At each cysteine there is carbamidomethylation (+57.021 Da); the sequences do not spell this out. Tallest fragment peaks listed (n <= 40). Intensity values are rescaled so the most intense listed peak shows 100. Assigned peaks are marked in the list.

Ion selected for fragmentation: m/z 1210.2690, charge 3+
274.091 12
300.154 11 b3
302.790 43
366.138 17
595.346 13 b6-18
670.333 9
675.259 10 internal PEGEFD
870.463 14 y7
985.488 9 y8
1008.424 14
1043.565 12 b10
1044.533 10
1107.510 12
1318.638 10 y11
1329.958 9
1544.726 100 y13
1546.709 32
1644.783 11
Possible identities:
  LGELTVTDITPDSVGLSWTVPEGEFDSFVVQYK (60%)
  another sequence or form (40%)
Observed mass: 3627.785 Da

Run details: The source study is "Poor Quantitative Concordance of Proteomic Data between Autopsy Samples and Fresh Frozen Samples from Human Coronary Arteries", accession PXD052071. The sample material stems from Homo sapiens. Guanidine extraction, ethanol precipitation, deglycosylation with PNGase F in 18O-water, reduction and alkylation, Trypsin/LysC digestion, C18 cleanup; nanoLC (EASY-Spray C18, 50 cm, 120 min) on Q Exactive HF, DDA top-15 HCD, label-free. Recorded for this sample: material: left anterior descending coronary artery, distal segment. Protease: trypsin. The measurements used Q Exactive HF as the mass spectrometer and HCD for fragmentation.